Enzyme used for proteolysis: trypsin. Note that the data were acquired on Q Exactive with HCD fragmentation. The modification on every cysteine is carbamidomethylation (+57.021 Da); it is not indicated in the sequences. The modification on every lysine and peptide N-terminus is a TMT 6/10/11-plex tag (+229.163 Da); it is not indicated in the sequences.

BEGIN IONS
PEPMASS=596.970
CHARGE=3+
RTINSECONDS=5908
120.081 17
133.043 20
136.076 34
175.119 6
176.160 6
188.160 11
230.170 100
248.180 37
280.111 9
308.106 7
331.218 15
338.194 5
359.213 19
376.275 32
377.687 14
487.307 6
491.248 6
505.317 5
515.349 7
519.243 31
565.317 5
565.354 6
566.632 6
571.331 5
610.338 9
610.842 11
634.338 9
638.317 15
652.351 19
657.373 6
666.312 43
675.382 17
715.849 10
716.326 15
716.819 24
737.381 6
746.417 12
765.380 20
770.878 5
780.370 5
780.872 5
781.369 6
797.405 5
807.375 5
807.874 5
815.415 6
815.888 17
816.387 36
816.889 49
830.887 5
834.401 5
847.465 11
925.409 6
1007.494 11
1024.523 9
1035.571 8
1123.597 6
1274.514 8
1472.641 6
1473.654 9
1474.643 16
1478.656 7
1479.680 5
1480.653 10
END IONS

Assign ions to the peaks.
y1 +K at 376.275; y6 at 1024.523; y7 +V at 1123.597; y9^2 +CF at 715.849; b1 +E at 359.213; b2 +C at 519.243; b3 +F at 666.312; b4 +V at 765.380; b5 +C at 925.409; y2-17 at 515.349; y3-17 at 675.382; y3-17^2 at 338.194; y4-17 at 746.417; y5-17 at 847.465; y6-17 at 1007.494; a1 at 331.218; a2 at 491.248; a3 at 638.317; a4 at 737.381; immonium F at 120.081; immonium C(cam) at 133.043; intact tag at 230.170

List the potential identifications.
ECFVCTACRK
Confidence: near certain, 99%

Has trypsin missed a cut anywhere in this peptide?
1 skipped, after R9.